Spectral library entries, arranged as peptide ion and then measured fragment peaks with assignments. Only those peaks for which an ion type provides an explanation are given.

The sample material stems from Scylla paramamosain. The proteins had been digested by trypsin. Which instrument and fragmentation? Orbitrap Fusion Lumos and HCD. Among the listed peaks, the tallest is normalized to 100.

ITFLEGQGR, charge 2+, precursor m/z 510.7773
  101.071  7 = immonium Q
  102.055  10 = immonium E
  112.087  9 = immonium R-NH3
  120.081  100 = immonium F
  158.093  12 = y1-NH3
  175.119  33 = y1
  186.087  8 = int GQ
  187.144  22 = a2
  197.129  19 = b2-H2O
  215.114  8 = y2-NH3
  215.139  15 = b2
  221.129  21 = int TF-CO
  232.141  8 = y2
  233.165  23 = int FL-CO
  243.134  6 = int LE
  249.124  12 = int TF
  261.160  8 = int FL
  344.197  6 = b3-H2O
  400.194  7 = y4-NH3
  417.221  45 = y4
  528.252  8 = y5-H2O
  546.263  41 = y5
  659.347  36 = y6
  806.415  34 = y7
  907.464  19 = y8
Est. probability: 99%

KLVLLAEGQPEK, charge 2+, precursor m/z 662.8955
  102.055  14 = immonium E
  129.102  100 = y1-H2O
  130.086  11 = y1-NH3
  147.113  19 = y1
  214.191  8 = a2
  224.176  9 = b2-H2O
  242.187  8 = b2
  258.145  15 = y2-H2O
  276.156  13 = y2
  323.244  13 = b3-H2O
  326.244  8 = int LVL
  341.255  7 = b3
  373.208  65 = y3
  454.339  7 = b4
  484.239  7 = y4-NH3
  558.289  10 = y5
  758.369  13 = y7
  871.451  8 = y8
  984.535  7 = y9
Est. probability: 99%